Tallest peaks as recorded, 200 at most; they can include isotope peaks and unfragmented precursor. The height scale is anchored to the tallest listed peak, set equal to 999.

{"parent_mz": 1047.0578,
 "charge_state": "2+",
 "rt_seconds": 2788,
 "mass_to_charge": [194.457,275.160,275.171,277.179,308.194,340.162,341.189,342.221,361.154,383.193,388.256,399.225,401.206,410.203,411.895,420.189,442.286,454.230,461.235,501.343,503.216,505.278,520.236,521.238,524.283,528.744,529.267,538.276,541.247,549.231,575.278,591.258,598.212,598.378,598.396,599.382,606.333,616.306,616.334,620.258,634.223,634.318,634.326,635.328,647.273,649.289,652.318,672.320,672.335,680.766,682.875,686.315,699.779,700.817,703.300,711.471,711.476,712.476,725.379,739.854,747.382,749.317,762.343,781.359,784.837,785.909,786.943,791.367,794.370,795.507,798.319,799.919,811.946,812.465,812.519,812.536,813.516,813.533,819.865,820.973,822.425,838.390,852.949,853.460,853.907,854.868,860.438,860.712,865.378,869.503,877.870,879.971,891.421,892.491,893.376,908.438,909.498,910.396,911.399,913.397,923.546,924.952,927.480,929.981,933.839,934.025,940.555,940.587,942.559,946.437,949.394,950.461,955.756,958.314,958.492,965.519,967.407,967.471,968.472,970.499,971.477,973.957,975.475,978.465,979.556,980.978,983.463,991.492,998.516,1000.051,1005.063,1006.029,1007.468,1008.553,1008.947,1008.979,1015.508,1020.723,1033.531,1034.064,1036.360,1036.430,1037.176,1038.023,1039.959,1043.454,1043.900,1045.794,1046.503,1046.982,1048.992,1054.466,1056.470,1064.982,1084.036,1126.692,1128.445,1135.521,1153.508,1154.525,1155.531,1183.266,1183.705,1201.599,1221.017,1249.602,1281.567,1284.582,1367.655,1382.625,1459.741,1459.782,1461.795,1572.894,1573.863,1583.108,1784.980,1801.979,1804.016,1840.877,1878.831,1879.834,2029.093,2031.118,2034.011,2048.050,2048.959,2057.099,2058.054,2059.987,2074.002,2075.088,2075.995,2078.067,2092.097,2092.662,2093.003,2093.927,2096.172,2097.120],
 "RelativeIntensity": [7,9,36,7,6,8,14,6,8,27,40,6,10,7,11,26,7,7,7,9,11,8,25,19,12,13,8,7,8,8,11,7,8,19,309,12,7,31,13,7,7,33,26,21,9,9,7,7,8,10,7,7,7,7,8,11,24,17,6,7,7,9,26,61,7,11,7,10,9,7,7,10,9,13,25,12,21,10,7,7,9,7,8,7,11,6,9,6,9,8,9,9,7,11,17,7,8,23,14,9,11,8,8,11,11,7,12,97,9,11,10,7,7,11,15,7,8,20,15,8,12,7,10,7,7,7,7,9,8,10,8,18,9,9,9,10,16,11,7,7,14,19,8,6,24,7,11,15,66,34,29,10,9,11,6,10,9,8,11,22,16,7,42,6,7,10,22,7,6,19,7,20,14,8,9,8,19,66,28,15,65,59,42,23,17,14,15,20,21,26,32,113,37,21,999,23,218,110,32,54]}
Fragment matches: 275.171 is y3 | 388.256 is y4 | 420.189 is b3 | 501.343 is y5 | 503.216 is b4-H2O | 598.396 is y6 | 616.306 is b5-H2O | 634.318 is b5 | 711.476 is y7 | 712.476 is y7 isotope | 781.359 is b6 | 786.943 is y15++ | 795.507 is y8-NH3 | 812.519 is y8 | 813.516 is y8 isotope | 892.491 is y17-H2O++ | 893.376 is b7-NH3 | 910.396 is b7 | 911.399 is b7 isotope | 923.546 is y9-NH3 | 940.587 is y9 | 949.394 is b8-H2O | 965.519 is y18++ | 967.407 is b8 | 1036.430 is b9-H2O | 1054.466 is b9 | 1126.692 is y11 | 1135.521 is b10-H2O | 1153.508 is b10 | 1183.705 is y12 | 1281.567 is b11 | 1382.625 is b12 | 1459.782 is y14 | 1572.894 is y15 | 1784.980 is y17-NH3 | 1801.979 is y17
Match: YQQTLM(ox)EGSVQTLPIIGAK 99%
Error: +6.5 ppm
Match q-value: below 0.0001
Measured neutral mass: 2092.101 Da
Order not shown by the fragments: G17-K19

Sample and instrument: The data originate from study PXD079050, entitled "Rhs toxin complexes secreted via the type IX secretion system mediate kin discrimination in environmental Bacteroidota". Species sampled: Chryseobacterium nematophagum. Digestion: trypsin. The instrument was timsTOF HT.